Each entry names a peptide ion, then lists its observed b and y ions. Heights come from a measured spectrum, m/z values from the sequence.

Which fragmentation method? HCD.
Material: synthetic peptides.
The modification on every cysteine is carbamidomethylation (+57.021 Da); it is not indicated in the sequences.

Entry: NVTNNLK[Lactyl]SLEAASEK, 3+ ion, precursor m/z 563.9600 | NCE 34
147.113,24 <y(1)>
214.119,19 <b(2)>
276.155,7 <y(2)>
315.166,34 <b(3)>
363.187,27 <y(3)>
428.730,1 <b(7)²⁺>
429.209,4 <b(4)>
434.225,23 <y(4)>
472.246,5 <b(8)²⁺>
505.262,41 <y(5)>
517.772,3 <y(9)²⁺>
543.252,19 <b(5)>
634.304,44 <y(6)>
656.336,29 <b(6)>
747.388,25 <y(7)>
834.420,100 <y(8)>
856.452,3 <b(7)>
1034.536,33 <y(9)>
1147.620,3 <y(10)>
1261.663,2 <y(11)>

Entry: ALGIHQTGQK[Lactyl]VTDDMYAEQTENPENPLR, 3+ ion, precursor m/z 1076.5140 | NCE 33
175.119,24 <y(1)>
242.150,3 <b(3)>
288.203,5 <y(2)>
363.201,5 <y(6)²⁺>
385.256,56 <y(3)>
492.293,9 <b(5)>
499.299,32 <y(4)>
553.801,31 <b(10)²⁺>
599.297,4 <y(10)²⁺>
603.336,7 <b(11)²⁺>
620.352,10 <b(6)>
628.341,7 <y(5)>
653.859,7 <b(12)²⁺>
721.399,7 <b(7)>
725.394,100 <y(6)>
768.886,15 <b(14)²⁺>
839.437,59 <y(7)>
906.479,26 <b(9)>
951.457,4 <b(17)²⁺>
968.480,40 <y(8)>
1069.527,52 <y(9)>
1106.595,40 <b(10)>
1197.586,25 <y(10)>
1205.664,36 <b(11)>
1306.711,6 <b(12)>
1326.628,35 <y(11)>
1397.666,43 <y(12)>
1421.738,11 <b(13)>
1536.765,11 <b(14)>
1560.729,19 <y(13)>
1667.806,5 <b(15)>
1830.869,6 <b(16)>

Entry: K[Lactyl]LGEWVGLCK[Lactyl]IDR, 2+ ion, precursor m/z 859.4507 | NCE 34
175.119,100 <y(1)>
290.146,26 <y(2)>
314.207,64 <b(2)>
371.229,59 <b(3)>
403.230,17 <y(3)>
500.271,30 <b(4)>
603.346,16 <y(4)>
686.351,16 <b(5)>
785.419,12 <b(6)>
933.482,22 <y(7)>
1404.694,27 <y(11)>

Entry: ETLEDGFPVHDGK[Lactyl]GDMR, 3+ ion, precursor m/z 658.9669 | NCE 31
175.119,11 <y(1)>
211.097,1 <y(3)²⁺>
231.098,16 <b(2)>
306.159,83 <y(2)>
344.182,6 <b(3)>
368.176,1 <y(6)²⁺>
473.224,5 <b(4)>
478.208,7 <y(4)>
494.219,48 <y(8)²⁺>
543.753,5 <y(9)²⁺>
588.251,2 <b(5)>
592.280,100 <y(10)²⁺>
649.288,1 <b(12)²⁺>
665.814,12 <y(11)²⁺>
678.324,1 <y(5)>
694.325,39 <y(12)²⁺>
735.345,28 <y(6)>
751.838,31 <y(13)²⁺>
792.341,1 <b(7)>
816.360,26 <y(14)²⁺>
850.372,23 <y(7)>
872.902,10 <y(15)²⁺>
889.394,1 <b(8)>
923.425,3 <y(16)²⁺>
987.431,22 <y(8)>
1086.500,7 <y(9)>
1125.521,1 <b(10)>
1183.552,25 <y(10)>
1297.570,1 <b(12)>
1387.642,1 <y(12)>
1502.669,1 <y(13)>
1554.707,1 <b(14)>

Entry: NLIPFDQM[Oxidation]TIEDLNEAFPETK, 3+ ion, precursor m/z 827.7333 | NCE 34
147.113,10 <y(1)>
228.134,17 <b(2)>
248.160,6 <y(2)>
341.218,16 <b(3)>
474.256,27 <y(4)>
621.324,6 <y(5)>
821.404,6 <y(7)>
827.387,100 <y(14)²⁺>

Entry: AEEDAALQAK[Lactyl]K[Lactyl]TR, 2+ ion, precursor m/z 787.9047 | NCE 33
175.119,65 <y(1)>
201.087,22 <b(2)>
476.283,16 <y(3)>
587.231,7 <b(6)>
676.399,11 <y(4)>
747.436,22 <y(5)>
875.495,33 <y(6)>
988.579,37 <y(7)>
1059.616,26 <y(8)>
1099.527,100 <b(10)>
1130.653,9 <y(9)>
1245.680,9 <y(10)>
1299.643,34 <b(11)>
1374.722,8 <y(11)>
1400.690,8 <b(12)>

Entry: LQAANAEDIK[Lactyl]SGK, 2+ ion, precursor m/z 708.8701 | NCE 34
147.113,19 <y(1)>
204.134,9 <y(2)>
242.150,90 <b(2)>
291.166,32 <y(3)>
313.187,47 <b(3)>
384.224,5 <b(4)>
491.282,50 <y(4)>
498.267,2 <b(5)>
569.304,3 <b(6)>
604.366,26 <y(5)>
698.347,3 <b(7)>
719.393,25 <y(6)>
813.374,3 <b(8)>
848.436,40 <y(7)>
919.473,39 <y(8)>
1033.516,45 <y(9)>
1104.553,44 <y(10)>
1175.590,100 <y(11)>

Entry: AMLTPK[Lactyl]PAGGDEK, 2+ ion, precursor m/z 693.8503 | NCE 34
147.113,15 <y(1)>
203.085,31 <b(2)>
276.155,9 <y(2)>
316.169,17 <b(3)>
417.217,6 <b(4)>
485.746,30 <y(9)²⁺>
505.225,8 <y(5)>
536.269,6 <y(10)²⁺>
673.315,100 <y(7)>
873.431,9 <y(8)>
970.484,70 <y(9)>
1071.532,9 <y(10)>
1184.616,7 <y(11)>